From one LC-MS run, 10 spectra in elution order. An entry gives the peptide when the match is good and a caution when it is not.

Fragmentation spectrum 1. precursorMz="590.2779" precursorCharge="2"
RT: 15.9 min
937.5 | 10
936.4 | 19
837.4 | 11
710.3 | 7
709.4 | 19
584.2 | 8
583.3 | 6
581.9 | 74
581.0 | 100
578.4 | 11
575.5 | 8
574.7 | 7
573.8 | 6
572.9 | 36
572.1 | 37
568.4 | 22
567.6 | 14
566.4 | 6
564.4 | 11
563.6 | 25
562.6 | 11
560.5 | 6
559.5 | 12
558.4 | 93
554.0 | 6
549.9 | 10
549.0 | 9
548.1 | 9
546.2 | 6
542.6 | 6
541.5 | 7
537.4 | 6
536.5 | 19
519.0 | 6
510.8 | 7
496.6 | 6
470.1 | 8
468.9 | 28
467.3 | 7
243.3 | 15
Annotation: none made
Possible peptides: no reliable match

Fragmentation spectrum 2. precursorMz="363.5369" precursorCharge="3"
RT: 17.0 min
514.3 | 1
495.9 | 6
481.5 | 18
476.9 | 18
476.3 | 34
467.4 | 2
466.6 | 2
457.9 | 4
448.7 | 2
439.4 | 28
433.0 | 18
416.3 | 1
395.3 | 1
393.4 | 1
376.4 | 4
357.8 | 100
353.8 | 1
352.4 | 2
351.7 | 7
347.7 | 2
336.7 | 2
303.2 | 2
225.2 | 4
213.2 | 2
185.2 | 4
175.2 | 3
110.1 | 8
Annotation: 175.2 -> y1, 376.4 -> y6++, 433.0 -> y7++, 476.3 -> y8++, 225.2 -> b2, 457.9 -> b8++, 467.4 -> y8-H2O++, 357.8 -> precursor-H2O+++
Possible peptides:
1. HSIGYSIRR	85%
Error: +0.2 ppm; Stretches of unproven order: G4-R8

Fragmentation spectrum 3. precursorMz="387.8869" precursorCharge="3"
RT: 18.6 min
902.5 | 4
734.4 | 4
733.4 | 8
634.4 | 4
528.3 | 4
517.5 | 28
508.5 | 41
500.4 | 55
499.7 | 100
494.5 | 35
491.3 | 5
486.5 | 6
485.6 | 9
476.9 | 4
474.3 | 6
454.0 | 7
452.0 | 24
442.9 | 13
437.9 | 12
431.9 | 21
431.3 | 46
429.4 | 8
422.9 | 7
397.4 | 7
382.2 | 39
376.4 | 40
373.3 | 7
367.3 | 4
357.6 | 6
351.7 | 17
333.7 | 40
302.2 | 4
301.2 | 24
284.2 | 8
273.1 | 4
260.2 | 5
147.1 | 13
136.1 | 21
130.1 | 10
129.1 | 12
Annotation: none made
Possible peptides: no peptide assigned

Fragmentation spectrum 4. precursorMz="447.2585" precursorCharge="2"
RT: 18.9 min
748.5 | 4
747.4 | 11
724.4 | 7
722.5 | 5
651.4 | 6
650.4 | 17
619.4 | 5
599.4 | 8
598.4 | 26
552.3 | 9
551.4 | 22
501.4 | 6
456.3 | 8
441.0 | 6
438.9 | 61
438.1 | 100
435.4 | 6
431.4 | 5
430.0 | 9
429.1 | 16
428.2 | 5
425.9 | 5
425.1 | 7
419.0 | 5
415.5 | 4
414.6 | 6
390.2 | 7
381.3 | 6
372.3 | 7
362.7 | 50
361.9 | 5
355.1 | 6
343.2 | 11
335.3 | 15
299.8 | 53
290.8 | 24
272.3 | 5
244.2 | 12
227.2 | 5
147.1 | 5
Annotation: 147.1 -> y1, 551.4 -> y4, 650.4 -> y5, 244.2 -> b2, 343.2 -> b3, 456.3 -> b4, 619.4 -> b5, 747.4 -> b6, 227.2 -> b2-NH3, 428.2 -> a4, 438.1 -> precursor-H2O++, 552.3 -> y4 13C, 651.4 -> y5 13C, 748.5 -> b6 13C
Possible peptides:
1. ENVLYKK	70%

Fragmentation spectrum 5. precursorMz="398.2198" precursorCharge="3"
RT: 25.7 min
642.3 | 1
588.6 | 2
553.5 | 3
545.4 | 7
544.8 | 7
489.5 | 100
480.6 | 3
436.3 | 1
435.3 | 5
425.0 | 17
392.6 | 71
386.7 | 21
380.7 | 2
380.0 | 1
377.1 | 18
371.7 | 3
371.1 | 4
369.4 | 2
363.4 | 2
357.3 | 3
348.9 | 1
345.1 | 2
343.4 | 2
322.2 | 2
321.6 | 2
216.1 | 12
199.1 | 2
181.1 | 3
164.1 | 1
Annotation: 425.0 -> y6++, 489.5 -> y7++, 553.5 -> y8++, 216.1 -> b2, 345.1 -> b3, 199.1 -> b2-NH3, 392.6 -> precursor-H2O+++
Possible peptides:
1. SQEYRIQLR	85%
Error: +1.3 ppm; Stretches of unproven order: Y4-R9

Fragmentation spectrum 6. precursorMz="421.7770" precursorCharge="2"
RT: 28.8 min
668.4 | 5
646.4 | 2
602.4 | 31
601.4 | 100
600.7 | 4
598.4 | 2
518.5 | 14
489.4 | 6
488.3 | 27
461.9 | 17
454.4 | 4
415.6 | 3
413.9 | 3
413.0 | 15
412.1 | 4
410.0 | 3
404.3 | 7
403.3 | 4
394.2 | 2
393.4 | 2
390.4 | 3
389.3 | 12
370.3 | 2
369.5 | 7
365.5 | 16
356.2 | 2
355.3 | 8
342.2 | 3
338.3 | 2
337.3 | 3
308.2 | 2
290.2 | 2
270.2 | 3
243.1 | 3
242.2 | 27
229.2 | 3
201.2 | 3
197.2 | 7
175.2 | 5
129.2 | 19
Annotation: 175.2 -> y1, 290.2 -> y2, 389.3 -> y3, 488.3 -> y4, 601.4 -> y5, 242.2 -> b2, 355.3 -> b3, 454.4 -> b4, 668.4 -> b6, 337.3 -> b3-H2O, 413.0 -> precursor-H2O++, 356.2 -> b3 13C, 390.4 -> y3 13C, 489.4 -> y4 13C, 602.4 -> y5 13C
Possible peptides:
1. KLLVVDR	85%
Error: +1.1 ppm; Stretches of unproven order: K1-L2

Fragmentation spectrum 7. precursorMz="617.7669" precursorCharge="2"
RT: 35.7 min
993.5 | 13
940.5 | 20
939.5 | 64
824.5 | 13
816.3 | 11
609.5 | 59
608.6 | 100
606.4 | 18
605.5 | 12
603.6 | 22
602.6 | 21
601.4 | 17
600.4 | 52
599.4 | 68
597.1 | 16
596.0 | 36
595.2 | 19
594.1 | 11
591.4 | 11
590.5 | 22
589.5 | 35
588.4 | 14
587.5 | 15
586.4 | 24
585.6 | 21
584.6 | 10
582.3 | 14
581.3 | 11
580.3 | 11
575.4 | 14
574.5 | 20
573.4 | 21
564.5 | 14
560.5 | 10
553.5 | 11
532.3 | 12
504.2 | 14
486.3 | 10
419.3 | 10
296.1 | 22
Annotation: none made
Possible peptides: unassigned

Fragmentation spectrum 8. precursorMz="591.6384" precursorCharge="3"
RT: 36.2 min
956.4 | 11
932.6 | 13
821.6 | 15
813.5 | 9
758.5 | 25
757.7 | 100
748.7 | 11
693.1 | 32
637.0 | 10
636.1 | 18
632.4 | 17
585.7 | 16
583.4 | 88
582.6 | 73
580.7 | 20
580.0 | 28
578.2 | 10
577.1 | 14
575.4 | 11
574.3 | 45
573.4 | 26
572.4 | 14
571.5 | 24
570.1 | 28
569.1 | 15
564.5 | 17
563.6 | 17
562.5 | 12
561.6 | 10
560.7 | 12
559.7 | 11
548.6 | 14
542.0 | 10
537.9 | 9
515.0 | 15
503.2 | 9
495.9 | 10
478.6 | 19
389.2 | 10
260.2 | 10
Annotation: 503.2 -> y4, 632.4 -> y5, 693.1 -> y11++, 757.7 -> y12++, 821.6 -> y13++, 260.2 -> b2, 389.2 -> b3, 515.0 -> b8++, 571.5 -> b9++, 636.1 -> b10++, 585.7 -> precursor-H2O+++
Possible peptides:
1. MQELEQRLLEAEQR	80%

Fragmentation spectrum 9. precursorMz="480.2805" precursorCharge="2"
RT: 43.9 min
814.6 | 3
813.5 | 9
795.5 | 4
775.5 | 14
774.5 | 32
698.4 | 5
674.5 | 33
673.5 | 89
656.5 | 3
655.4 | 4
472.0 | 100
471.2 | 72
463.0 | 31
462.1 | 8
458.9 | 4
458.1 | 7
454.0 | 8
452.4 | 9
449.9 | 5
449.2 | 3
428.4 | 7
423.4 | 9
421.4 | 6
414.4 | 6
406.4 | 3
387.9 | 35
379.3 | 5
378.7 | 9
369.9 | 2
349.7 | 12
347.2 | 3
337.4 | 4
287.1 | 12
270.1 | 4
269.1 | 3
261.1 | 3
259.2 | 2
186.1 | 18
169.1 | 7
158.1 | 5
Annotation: 347.2 -> y3, 673.5 -> y6, 337.4 -> y6++, 774.5 -> y7, 387.9 -> y7++, 423.4 -> y8++, 186.1 -> b2, 287.1 -> b3, 813.5 -> b8, 655.4 -> y6-H2O, 378.7 -> y7-H2O++, 169.1 -> b2-NH3, 269.1 -> b3-H2O, 270.1 -> b3-NH3, 795.5 -> b8-H2O, 158.1 -> a2, 259.2 -> a3, 471.2 -> precursor-H2O++, 674.5 -> y6 13C, 775.5 -> y7 13C, 814.6 -> b8 13C
Possible peptides:
1. NATPTKSIK	85%
Error: +1.8 ppm; Stretches of unproven order: P4-K6, S7-I8

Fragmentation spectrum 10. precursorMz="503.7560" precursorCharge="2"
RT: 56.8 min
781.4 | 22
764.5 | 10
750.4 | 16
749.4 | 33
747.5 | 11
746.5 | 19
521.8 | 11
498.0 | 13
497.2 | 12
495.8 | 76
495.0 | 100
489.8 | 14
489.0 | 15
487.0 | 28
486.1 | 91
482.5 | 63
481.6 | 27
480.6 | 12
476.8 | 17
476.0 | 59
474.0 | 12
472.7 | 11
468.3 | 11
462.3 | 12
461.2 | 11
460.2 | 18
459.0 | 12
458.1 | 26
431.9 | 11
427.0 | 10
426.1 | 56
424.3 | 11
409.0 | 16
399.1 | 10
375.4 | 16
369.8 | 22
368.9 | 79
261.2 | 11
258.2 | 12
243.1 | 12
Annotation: none made
Possible peptides: unassigned

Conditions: Experimental condition: run type: standard; material: synthetic tryptic peptide pool. Tandem mass spectra were obtained on Orbitrap Fusion ETD by means of CID fragmentation. Fragments were measured at unit resolution, so match them within 0.5 m/z. Source: synthetic peptides.